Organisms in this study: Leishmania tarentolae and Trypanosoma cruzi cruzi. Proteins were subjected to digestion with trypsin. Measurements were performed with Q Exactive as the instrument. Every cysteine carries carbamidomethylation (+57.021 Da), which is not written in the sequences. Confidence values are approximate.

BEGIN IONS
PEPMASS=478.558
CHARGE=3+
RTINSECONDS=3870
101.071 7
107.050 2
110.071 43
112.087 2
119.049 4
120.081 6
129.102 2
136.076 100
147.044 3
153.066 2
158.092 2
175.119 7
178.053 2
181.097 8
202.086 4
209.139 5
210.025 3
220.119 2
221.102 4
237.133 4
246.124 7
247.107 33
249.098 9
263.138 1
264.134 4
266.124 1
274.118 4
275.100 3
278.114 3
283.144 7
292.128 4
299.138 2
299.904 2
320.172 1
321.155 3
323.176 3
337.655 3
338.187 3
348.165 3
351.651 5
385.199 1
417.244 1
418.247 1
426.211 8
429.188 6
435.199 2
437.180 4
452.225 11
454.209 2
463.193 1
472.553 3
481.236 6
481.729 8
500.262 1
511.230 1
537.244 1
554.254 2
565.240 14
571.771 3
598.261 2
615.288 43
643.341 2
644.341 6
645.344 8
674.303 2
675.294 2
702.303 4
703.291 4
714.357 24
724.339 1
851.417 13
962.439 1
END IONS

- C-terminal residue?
  Arginine, R.

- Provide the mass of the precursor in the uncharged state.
  (m/z − 1.00728) × 3 = 1432.652 Da.

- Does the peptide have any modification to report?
  Nope.

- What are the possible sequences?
  QYYQHVYNYR
Probability correct: 99%

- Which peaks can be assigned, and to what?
  immonium Y (136.076), y4 (615.288), immonium H (110.071), y5 (714.357), b4-H2O (565.240), y6 (851.417), y3 (452.225), y6++ (426.211), y7-NH3++ (481.729), y1 (175.119), a1 (101.071), internal YQH (429.188), internal HV-CO (209.139), b5-H2O++ (351.651), b2 (292.128), a2 (264.134), b5-H2O (702.303), b2-H2O (274.118), internal HV (237.133), b3-H2O (437.180), precursor-H2O+++ (472.553), internal YN (278.114), b2-NH3 (275.100), y2-NH3 (321.155), y8++ (571.771), y3-NH3 (435.199), immonium R-NH3 (112.087), y1-NH3 (158.092), y4-NH3 (598.261), y2-H2O (320.172), internal QH (266.124), internal VY (263.138), y7-NH3 (962.439)

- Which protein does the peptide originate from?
  Rhodanese domain-containing protein (LtaPh_3035700, A0A640KTV9, Leishmania tarentolae), residues 154 to 163.